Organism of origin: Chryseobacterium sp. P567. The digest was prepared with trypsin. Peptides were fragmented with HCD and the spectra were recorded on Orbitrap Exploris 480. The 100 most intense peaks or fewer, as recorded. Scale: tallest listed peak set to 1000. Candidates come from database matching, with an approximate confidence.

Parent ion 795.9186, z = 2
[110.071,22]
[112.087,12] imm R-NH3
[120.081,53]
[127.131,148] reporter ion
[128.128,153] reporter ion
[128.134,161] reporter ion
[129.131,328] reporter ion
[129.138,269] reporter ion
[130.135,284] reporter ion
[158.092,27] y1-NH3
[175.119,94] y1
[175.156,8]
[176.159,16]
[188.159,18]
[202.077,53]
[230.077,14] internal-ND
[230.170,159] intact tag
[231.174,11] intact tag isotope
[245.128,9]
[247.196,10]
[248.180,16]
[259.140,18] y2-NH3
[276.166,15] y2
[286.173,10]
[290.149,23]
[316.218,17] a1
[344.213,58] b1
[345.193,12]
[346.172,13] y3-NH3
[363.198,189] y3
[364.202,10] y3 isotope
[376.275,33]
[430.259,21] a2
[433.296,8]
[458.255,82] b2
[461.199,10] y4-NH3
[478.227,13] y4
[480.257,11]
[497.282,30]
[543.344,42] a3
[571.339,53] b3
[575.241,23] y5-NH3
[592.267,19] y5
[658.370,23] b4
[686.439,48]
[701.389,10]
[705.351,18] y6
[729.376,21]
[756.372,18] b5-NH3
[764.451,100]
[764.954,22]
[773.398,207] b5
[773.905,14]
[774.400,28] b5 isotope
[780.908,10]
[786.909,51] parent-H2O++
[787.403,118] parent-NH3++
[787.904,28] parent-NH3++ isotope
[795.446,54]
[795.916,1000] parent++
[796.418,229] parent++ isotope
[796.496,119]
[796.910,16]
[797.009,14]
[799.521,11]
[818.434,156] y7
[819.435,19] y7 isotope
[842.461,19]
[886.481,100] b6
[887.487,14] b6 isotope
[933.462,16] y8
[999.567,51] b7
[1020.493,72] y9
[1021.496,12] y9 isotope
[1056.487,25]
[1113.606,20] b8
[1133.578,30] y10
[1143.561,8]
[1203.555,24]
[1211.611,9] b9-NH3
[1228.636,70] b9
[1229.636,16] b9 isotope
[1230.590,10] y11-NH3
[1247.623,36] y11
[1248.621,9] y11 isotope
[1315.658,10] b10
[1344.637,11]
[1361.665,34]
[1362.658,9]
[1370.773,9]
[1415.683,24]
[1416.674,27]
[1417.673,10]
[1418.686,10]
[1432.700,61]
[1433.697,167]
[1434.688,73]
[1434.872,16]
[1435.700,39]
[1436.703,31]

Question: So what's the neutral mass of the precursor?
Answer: First m/z − 1.00728, then × 2: 1589.823 Da.

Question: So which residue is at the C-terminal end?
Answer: Arginine, i.e. R.

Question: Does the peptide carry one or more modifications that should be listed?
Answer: Yes. Reportable: a TMT 6/10/11-plex tag on the N-terminus.

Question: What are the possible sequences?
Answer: [TMT6plex]-NNISDLINDSTR (prob. 0.99)

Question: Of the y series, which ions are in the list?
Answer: y1, y2, y3, y4, y5, y6, y7, y8, y9, y10 and y11.